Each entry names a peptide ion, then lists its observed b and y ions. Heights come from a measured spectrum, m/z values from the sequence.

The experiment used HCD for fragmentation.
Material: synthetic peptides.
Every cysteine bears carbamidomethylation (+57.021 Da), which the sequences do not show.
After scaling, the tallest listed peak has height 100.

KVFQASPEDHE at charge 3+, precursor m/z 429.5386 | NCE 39
148.060/27% <y1>
228.171/15% <b2>
252.152/11% <b4++>
285.119/100% <y2>
313.624/36% <y5++>
331.187/2% <b6++>
375.239/27% <b3>
400.146/58% <y3>
503.298/22% <b4>
529.189/27% <y4>
574.335/19% <b5>
626.242/67% <y5>
713.274/4% <y6>

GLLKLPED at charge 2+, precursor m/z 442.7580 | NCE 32
134.045/29% <y1>
171.113/17% <b2>
263.087/5% <y2>
284.197/6% <b3>
311.718/2% <b6++>
360.140/100% <y3>
412.292/7% <b4>
473.224/21% <y4>
525.376/30% <b5>
601.319/16% <y5>
622.429/2% <b6>
714.403/18% <y6>
751.471/3% <b7>

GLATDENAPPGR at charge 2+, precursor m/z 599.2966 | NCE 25
171.113/18% <b2>
175.119/2% <y1>
232.140/3% <y2>
242.150/12% <b3>
329.193/12% <y3>
343.198/7% <b4>
426.246/100% <y4>
458.225/3% <b5>
478.725/6% <y9++>
497.283/18% <y5>
514.244/14% <y10++>
587.267/3% <b6>
611.326/16% <y6>
701.310/2% <b7>
740.369/13% <y7>
772.347/19% <b8>
855.396/24% <y8>
869.400/3% <b9>
956.443/23% <y9>
1027.480/16% <y10>

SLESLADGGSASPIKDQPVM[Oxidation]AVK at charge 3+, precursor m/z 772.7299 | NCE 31
147.113/14% <y1>
201.123/100% <b2>
246.181/10% <y2>
317.218/13% <y3>
330.166/31% <b3>
417.198/17% <b4>
464.254/10% <y4>
530.282/4% <b5>
563.322/2% <y5>
601.319/2% <b6>
621.350/13% <y11++>
660.375/17% <y6>
664.866/10% <y12++>
700.384/4% <y13++>
743.900/5% <y14++>
772.411/17% <y15++>
788.433/7% <y7>
800.922/35% <y16++>
858.435/38% <y17++>
893.954/61% <y18++>
903.460/10% <y8>
950.496/13% <y19++>
994.012/27% <y20++>
1000.486/1% <b20++>
1031.555/9% <y9>
1058.533/18% <y21++>
1144.639/2% <y10>
1241.692/17% <y11>
1328.724/7% <y12>
1399.761/2% <y13>

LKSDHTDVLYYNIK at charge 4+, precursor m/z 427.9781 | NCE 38
147.113/76% <y1>
242.186/24% <b2>
260.197/52% <y2>
269.155/9% <y4++>
291.156/4% <b5++>
329.218/6% <b3>
341.680/4% <b6++>
374.240/60% <y3>
399.193/100% <b7++>
444.245/5% <b4>
448.727/15% <b8++>
505.269/2% <b9++>
537.303/82% <y4>
581.304/13% <b5>
682.352/8% <b6>
700.366/37% <y5>
797.379/41% <b7>
896.447/28% <b8>
1009.531/6% <b9>

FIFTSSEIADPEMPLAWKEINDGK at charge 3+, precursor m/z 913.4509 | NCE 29
147.113/8% <y1>
204.134/16% <y2>
261.160/63% <b2>
319.161/10% <y3>
408.228/11% <b3>
433.204/13% <y4>
509.276/8% <b4>
546.288/11% <y5>
635.843/23% <y11++>
675.331/17% <y6>
701.363/19% <y12++>
803.426/19% <y7>
812.383/6% <b7>
814.411/100% <y14++>
871.925/17% <y15++>
907.443/36% <y16++>
925.467/7% <b8>
963.985/24% <y17++>
989.505/18% <y8>
1028.506/12% <y18++>
1060.542/18% <y9>
1072.022/17% <y19++>
1115.538/17% <y20++>
1153.574/8% <b20++>
1166.062/13% <y21++>
1239.597/20% <y22++>
1270.679/60% <y11>
1401.719/8% <y12>
1627.815/29% <y14>
1742.842/7% <y15>

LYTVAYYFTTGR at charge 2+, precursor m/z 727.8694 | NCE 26
175.119/2% <y1>
232.140/3% <y2>
277.155/31% <b2>
333.188/5% <y3>
378.202/28% <b3>
434.236/10% <y4>
477.271/3% <b4>
548.308/5% <b5>
581.304/29% <y5>
589.796/1% <y10++>
711.371/2% <b6>
744.367/44% <y6>
907.431/75% <y7>
978.468/100% <y8>
1077.536/29% <y9>
1178.584/54% <y10>
1341.647/3% <y11>

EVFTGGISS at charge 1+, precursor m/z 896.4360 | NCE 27
193.082/13% <y2>
229.118/27% <b2>
306.166/4% <y3>
376.187/28% <b3>
420.209/11% <y5>
477.234/26% <b4>
521.257/43% <y6>
534.256/12% <b5>
591.277/100% <b6>
668.325/46% <y7>
704.361/73% <b7>
791.393/28% <b8>

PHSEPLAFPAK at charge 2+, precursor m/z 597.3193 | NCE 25
147.113/8% <y1>
218.150/1% <y2>
235.119/93% <b2>
315.203/42% <y3>
322.151/6% <b3>
440.222/1% <b8++>
451.194/18% <b4>
462.271/10% <y4>
533.308/4% <y5>
548.793/78% <y10++>
732.367/9% <b7>
743.445/30% <y7>
872.488/9% <y8>
879.436/29% <b8>
959.520/100% <y9>
1047.526/8% <b10>
1096.579/4% <y10>